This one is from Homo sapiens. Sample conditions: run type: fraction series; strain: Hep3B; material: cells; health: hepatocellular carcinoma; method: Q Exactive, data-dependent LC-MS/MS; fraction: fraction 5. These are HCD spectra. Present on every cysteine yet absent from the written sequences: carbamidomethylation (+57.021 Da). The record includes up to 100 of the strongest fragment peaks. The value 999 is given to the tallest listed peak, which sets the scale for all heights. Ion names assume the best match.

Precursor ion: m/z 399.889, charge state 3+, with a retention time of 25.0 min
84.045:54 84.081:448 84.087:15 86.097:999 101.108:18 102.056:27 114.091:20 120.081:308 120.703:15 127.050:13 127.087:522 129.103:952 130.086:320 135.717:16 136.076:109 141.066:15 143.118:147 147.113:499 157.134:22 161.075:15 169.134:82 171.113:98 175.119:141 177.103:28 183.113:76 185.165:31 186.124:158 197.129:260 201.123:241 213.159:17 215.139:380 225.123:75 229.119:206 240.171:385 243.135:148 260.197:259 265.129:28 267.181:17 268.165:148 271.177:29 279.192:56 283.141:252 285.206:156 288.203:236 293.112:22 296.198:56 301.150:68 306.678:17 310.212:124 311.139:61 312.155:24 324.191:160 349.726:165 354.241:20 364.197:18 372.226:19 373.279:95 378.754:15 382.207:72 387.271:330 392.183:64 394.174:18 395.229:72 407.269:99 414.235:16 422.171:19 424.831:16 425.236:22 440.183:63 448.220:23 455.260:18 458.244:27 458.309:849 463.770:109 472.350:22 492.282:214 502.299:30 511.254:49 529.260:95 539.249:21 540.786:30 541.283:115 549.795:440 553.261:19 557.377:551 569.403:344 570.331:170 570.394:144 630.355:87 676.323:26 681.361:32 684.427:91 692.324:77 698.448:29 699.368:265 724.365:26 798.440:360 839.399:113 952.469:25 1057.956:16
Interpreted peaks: 86.097 [immonium L/I], 129.103 [y1-H2O], 147.113 [y1], 84.081 [immonium K-NH3], 549.795 [y9^2+], 798.440 [y6], 130.086 [y1-NH3], 120.081 [immonium F], 699.368 [y5], 260.197 [y2], 492.282 [y8^2+], 570.331 [y4], 541.283 [y9-NH3^2+], 136.076 [immonium Y], 463.770 [y7^2+], 407.269 [y3], 382.207 [b4-H2O], 301.150 [internal N(+0.98)GK], 392.183 [internal VEY], 440.183 [internal EYF], 84.045 [immonium E-H2O], 681.361 [y5-H2O], 540.786 [y9-H2O^2+], 102.056 [immonium E], 539.249 [internal VEYF], 422.171 [internal EYF-H2O], 455.260 [y7-NH3^2+], 101.108 [immonium K], 414.235 [internal GKVE]
Best candidate: VN(+0.98)GKVEYFLK
Certainty: 0.99
Close rivals: none
PTMs: deamidation on N2; Formula: C57H88N12O16; Calculated monoisotopic mass: 1196.6441 Da; Explained intensity: 44%; Protein: Chromobox protein homolog 3 (CBX3, Q13185)